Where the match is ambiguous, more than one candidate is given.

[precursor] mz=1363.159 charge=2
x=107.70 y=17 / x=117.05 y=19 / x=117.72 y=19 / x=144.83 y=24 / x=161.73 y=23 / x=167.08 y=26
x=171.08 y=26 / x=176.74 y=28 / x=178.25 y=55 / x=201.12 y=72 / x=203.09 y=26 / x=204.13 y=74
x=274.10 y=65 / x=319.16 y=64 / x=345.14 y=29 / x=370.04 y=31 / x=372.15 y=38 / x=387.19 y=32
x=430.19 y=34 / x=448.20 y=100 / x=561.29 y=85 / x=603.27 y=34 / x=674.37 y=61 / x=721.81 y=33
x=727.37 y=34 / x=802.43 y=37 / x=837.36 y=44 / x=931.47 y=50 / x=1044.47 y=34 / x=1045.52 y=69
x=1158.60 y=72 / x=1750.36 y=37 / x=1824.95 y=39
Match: DITGDTSFLEM[Oxidation]LDILNEQLIEDGK
Posterior probability: 99%
Runners-up: none
Mods: oxidation on M11
Elemental formula: C117H189N27O45S
Calculated monoisotopic mass: 2724.3052 Da
Explained intensity: 65%
Order taken from the database: D1-G4, D5-F8, L9-I14, G23-K24
Assignments: a2 at 201.12, y2 at 204.13, int. TGD at 274.10, y3 at 319.16, int. NEQ at 372.15, b4 at 387.19, y4-H2O at 430.19, y4 at 448.20, y5 at 561.29, y6 at 674.37, y7 at 802.43, b8 at 837.36, y8 at 931.47, y9 at 1045.52, y10 at 1158.60, y16-CH4SO at 1824.95

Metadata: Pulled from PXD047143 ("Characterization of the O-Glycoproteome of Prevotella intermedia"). Sample: Prevotella intermedia ATCC 25611 = DSM 20706. Cells lysed and fractionated; SDS-PAGE into 12 gel segments, in-gel trypsin digestion; Dionex UHPLC with Orbitrap Fusion Lumos, FAIMS, HCD/CID/ETD/EThcD. Sample conditions: strain: ATCC 25611. Proteolysis was carried out with trypsin. Data were collected on Orbitrap Fusion Lumos.